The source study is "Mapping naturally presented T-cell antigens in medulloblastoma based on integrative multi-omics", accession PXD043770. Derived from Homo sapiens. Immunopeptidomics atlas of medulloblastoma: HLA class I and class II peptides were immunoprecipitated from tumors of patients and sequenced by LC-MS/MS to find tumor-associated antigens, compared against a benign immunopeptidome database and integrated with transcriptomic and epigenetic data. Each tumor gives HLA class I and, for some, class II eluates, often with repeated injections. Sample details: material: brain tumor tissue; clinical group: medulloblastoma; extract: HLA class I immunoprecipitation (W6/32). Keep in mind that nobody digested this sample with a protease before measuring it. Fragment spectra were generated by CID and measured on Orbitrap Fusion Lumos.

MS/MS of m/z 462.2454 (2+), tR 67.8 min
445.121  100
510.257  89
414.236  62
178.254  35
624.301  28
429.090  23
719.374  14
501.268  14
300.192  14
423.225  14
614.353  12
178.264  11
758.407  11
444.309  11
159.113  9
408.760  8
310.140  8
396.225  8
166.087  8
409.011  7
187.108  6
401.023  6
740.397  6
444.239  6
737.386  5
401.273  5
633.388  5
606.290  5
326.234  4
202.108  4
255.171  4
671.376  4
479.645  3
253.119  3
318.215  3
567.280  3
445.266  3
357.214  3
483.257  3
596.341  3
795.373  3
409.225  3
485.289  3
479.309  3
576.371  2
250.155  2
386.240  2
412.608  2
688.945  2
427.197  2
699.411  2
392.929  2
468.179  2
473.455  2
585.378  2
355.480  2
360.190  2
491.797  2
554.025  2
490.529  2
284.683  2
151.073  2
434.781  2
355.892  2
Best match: SVIGGSLGSF
Match confidence: near certain, 99%
PTMs: none | Precursor error: +0.3 ppm | Matched intensity: 53% | Bond coverage: 8 of 9 | Source protein: Cyclin-dependent kinase 17 (CDK17, Q00537) | Position in protein: 75-84 | Taxon: Homo sapiens | Measured neutral mass: 922.476 Da | Order not fixed by the main ion series: S1-V2
Fragment assignments:
159.113 → a2
166.087 → y1
187.108 → b2
253.119 → y2
300.192 → b3
310.140 → y3
357.214 → b4
386.240 → a5
396.225 → b5-H2O
414.236 → b5
423.225 → y4
483.257 → b6-H2O
501.268 → b6
510.257 → y5
567.280 → y6
596.341 → b7-H2O
606.290 → y7-H2O
614.353 → b7
624.301 → y7
671.376 → b8
719.374 → y8-H2O
737.386 → y8
740.397 → b9-H2O
758.407 → b9